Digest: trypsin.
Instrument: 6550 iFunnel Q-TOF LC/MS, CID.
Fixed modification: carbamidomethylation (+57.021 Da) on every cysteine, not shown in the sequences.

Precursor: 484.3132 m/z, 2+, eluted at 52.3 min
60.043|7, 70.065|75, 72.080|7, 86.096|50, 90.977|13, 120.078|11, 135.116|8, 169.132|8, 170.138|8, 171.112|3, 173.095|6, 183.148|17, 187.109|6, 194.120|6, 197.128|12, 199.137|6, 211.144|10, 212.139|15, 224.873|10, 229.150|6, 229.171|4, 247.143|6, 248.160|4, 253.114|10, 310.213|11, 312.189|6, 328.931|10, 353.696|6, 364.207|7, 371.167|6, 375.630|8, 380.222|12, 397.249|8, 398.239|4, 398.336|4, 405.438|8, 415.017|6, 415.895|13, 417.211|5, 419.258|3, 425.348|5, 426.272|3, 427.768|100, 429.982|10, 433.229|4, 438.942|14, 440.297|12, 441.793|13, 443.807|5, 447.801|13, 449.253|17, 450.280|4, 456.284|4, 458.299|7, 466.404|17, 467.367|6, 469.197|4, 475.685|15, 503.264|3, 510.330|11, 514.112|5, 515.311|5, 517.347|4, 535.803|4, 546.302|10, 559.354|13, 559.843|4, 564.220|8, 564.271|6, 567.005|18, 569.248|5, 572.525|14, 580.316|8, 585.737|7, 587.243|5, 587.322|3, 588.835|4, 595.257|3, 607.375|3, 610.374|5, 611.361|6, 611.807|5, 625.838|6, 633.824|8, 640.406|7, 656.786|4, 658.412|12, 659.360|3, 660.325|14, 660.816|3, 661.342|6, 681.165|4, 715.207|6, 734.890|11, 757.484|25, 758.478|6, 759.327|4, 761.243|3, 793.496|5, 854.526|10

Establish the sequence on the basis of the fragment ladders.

The precursor is at m/z 484.3132, its charge is 2+, and its neutral mass is 966.612 Da.

Reading the y ions from the C-terminus, with water plus a proton (19.018) as the start:
y2 248.160: +229.142 = a mass that would fit K + T
y4 458.299: +210.139 = a mass that would fit L/I + P
y5 559.354: +101.055 = T
y6 658.412: +99.058 = V
y7 757.484: +99.072 = V
y8 854.526: +97.042 = P
Last y ion to MH+: 113.09 = L/I

b ions, from the N-terminus, starting at a proton (1.007):
b2 211.144: +210.137 = a mass that would fit L/I + P
b3 310.213: +99.069 = V
b5 510.330: +200.117 = a mass that would fit L/I + S, or T + V
b6 607.375: +97.045 = P
Delta mass, final b ion to full peptide (MH+ minus water): 342.23 = a gap of unknown composition

Between the cleavages of b 607.375 and y 248.160, by the precursor mass: 113.09 = L/I

What the steps support is LPVVTPL<gap 229.142>; they leave the rest open. Any L could be I.

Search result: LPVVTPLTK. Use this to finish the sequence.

The gap of 229.142 is TK, calculated 229.143.
Whole peptide: calculated 966.611 Da, measured 966.612.

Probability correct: 0.99
Ions assigned:
248.160 y2
458.299 y4
559.354 y5
658.412 y6
757.484 y7
854.526 y8
427.768 y8²⁺
211.144 b2
310.213 b3
510.330 b5
607.375 b6
640.406 y6-H2O
419.258 y8-NH3²⁺
183.148 a2
312.189 internal TPL
70.065 imm P
72.080 imm V
86.096 imm L/I